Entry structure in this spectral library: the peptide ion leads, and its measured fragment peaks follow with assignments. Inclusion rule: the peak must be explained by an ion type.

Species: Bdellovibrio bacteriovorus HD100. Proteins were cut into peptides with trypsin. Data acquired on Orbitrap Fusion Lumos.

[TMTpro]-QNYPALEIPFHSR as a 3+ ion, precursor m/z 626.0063
[136.08,54.9] [imm. Y]
[305.21,14.5] [whole tag]
[322.17,10.4] [y5++]
[382.18,13.8] [y3-NH3+]
[399.21,9.2] [y3+]
[411.22,12.6] [int PALE]
[433.27,28.8] [b1+]
[519.32,8.1] [a2+]
[546.28,9.8] [y4+]
[547.32,100.0] [b2+]
[643.33,94.0] [y5+]
[682.38,21.4] [a3+]
[710.38,72.9] [b3+]
[756.41,22.0] [y6+]
[861.44,5.5] [b5-NH3+]
[878.47,25.2] [b5+]
[885.46,28.1] [y7+]
[991.56,5.0] [b6+]
[998.54,15.7] [y8+]
[999.54,18.1] [y8+ M+1]
[1069.58,12.0] [y9+]
[1120.60,10.0] [b7+]
[1166.63,19.3] [y10+]
[1167.64,22.9] [y10+ M+1]
Confidence: almost certain, 99%

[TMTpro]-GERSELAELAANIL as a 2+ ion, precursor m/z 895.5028
[524.29,4.0] [b7++]
[588.81,27.5] [b8++]
[645.35,31.7] [b9++]
[680.87,73.3] [b10++]
[716.39,64.4] [b11++]
[764.90,5.1] [b12-NH3++]
[773.41,100.0] [b12++]
[829.96,12.5] [b13++]
[886.99,11.2] [prec-NH3++]
[1176.62,10.4] [b8+]
[1289.69,6.2] [b9+]
[1332.75,6.7] [a10+]
[1360.74,11.2] [b10+]
[1403.78,6.2] [a11+]
[1431.78,6.5] [b11+]
[1545.82,10.1] [b12+]
Confidence: almost certain, 98%